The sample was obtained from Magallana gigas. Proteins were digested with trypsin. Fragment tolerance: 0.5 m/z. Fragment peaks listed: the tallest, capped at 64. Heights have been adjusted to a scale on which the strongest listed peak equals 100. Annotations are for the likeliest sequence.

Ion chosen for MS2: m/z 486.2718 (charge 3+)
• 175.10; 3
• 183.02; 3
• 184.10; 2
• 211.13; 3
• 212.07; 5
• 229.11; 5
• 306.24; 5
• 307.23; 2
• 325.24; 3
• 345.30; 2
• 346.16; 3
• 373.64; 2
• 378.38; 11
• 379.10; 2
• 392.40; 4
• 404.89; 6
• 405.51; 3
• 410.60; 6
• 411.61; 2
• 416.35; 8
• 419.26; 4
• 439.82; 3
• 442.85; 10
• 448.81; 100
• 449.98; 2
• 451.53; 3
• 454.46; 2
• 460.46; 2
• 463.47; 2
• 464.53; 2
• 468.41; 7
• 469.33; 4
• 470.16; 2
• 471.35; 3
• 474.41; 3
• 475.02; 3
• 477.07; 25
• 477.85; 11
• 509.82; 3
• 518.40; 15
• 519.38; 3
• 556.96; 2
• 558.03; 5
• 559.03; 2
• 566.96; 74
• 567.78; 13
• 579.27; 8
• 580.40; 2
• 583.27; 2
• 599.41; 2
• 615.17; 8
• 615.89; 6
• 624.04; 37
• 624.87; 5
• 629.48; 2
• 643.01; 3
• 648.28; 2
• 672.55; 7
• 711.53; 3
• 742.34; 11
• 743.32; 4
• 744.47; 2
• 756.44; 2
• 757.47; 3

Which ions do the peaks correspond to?
175.10 -> y1; 345.30 -> y3; 583.27 -> y5; 711.53 -> y6; 518.40 -> y9(2+); 566.96 -> y10(2+); 378.38 -> y10(3+); 624.04 -> y11(2+); 416.35 -> y11(3+); 448.81 -> y12(3+); 211.13 -> b2; 325.24 -> b3; 442.85 -> y12-18(3+)

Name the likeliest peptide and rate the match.
LPNPPVQQTHGLR
Estimated confidence: almost certain

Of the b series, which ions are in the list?
b2 and b3.

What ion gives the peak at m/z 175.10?
At m/z 175.10: y1, corresponding to the last residue (R), charge 1+.

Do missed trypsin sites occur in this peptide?
The peptide contains none.

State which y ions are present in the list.
y1, y3, y5, y6, y9, y10, y11 and y12.